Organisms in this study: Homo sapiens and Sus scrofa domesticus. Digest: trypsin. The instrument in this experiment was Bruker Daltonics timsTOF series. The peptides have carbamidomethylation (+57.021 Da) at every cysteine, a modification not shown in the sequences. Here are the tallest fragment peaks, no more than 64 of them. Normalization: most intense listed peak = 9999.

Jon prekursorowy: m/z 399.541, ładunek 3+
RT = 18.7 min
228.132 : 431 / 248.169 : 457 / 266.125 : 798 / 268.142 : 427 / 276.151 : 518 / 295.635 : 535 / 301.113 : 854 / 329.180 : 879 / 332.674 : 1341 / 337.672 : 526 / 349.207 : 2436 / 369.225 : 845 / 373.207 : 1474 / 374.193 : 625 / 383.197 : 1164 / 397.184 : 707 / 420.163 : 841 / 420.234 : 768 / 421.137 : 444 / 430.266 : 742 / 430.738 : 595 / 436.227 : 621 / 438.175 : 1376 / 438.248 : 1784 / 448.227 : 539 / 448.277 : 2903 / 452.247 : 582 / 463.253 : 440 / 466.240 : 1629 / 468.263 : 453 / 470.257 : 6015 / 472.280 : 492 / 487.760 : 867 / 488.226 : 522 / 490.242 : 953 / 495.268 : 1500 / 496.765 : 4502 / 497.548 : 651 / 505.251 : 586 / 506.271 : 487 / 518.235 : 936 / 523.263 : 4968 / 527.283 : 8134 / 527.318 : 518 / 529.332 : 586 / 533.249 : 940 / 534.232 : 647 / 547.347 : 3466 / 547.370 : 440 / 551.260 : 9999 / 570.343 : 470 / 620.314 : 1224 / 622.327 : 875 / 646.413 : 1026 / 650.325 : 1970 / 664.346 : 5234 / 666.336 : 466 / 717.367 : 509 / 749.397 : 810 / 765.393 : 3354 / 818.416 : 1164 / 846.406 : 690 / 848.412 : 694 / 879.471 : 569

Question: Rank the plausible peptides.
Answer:
1) GFGGITHGPPEK [99%]

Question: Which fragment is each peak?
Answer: 228.132 -> GGI internal | 276.151 -> y2 | 329.180 -> GGIT internal | 332.674 -> y6^2 | 373.207 -> y3 | 374.193 -> y7-H2O^2 | 383.197 -> y7^2 | 430.738 -> y8-H2O^2 | 452.247 -> y4-H2O | 470.257 -> y4 | 487.760 -> y10-H2O^2 | 496.765 -> y10^2 | 527.283 -> y5 | 664.346 -> y6 | 765.393 -> y7
Likely interfering peptide: HQDGLVVVTTK [z=3] - 266.125 -> b2 | 349.207 -> y3 | 438.175 -> b4 | 448.277 -> y4 | 547.347 -> y5 | 551.260 -> b5 | 646.413 -> y6 | 650.325 -> b6 | 749.397 -> b7